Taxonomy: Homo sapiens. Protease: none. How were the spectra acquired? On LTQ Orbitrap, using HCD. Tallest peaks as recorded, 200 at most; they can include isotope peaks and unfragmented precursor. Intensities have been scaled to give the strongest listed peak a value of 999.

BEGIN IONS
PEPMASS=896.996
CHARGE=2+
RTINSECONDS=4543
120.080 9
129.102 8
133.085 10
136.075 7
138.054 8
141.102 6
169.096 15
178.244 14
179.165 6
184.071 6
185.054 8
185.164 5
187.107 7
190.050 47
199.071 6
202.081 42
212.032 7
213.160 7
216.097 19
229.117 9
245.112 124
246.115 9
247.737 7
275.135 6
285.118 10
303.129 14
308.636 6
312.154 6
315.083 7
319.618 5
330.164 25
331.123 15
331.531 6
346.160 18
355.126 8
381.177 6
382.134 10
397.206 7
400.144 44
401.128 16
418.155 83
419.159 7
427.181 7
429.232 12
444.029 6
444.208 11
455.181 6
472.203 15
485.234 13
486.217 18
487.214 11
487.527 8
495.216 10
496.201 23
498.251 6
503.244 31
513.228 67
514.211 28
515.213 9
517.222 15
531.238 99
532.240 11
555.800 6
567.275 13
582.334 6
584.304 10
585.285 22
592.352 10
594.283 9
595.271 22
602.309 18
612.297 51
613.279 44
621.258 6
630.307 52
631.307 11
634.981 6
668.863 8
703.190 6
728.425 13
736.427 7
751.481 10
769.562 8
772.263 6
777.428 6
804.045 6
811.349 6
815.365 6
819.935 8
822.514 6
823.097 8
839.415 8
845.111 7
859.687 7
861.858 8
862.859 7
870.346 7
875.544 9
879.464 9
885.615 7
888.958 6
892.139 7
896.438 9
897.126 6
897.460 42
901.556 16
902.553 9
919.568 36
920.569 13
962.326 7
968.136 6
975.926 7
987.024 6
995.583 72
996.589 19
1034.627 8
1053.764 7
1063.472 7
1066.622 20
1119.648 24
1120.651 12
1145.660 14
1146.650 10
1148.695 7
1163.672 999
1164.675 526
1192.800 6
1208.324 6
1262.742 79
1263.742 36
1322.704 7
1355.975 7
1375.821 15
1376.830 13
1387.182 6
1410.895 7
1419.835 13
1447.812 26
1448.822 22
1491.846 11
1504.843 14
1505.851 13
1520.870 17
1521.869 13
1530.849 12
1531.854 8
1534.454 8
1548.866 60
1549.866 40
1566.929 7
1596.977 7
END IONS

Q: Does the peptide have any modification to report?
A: None.

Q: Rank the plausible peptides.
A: SNTDLVPAPAVRILTPE (very high, 99%)

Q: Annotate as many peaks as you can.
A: y11 1163.672, y11 13C 1164.675, y2 245.112, b5 531.238, b4 418.155, y12 1262.742, y9 995.583, b5-H2O 513.228, b15 1548.866, b6 630.307, b6-H2O 612.297, b6-NH3 613.279, b4-H2O 400.144, b2 202.081, b15 13C 1549.866, y12 13C 1263.742, a5 503.244, b5-NH3 514.211, b14 1447.812, int. TDL 330.164, b14 13C 1448.822, y10 1066.622, y9 13C 996.589, int. NT 216.097, y3 346.160, a6 602.309, a15 1520.870, b4-NH3 401.128, int. PA 169.096, y13 1375.821, int. NTD 331.123, b3 303.129, y11-H2O 1145.660, a14 1419.835, y6 728.425, a15 13C 1521.869, y13 13C 1376.830, b15-H2O 1530.849, int. TDLV 429.232, b5 13C 532.240, int. NTDL 444.208, b6 13C 631.307, y11-H2O 13C 1146.650, b3-H2O 285.118, int. PAPAVR 592.352, int. DL 229.117, y2 13C 246.115, b5-NH3 13C 515.213, b2-NH3 185.054, b15-H2O 13C 1531.854, b4 13C 419.159, int. LV 213.160, y11++ 582.334, int. TDL-H2O 312.154, a3 275.135, b2-H2O 184.071, int. PA-CO 141.102, int. LV-CO 185.164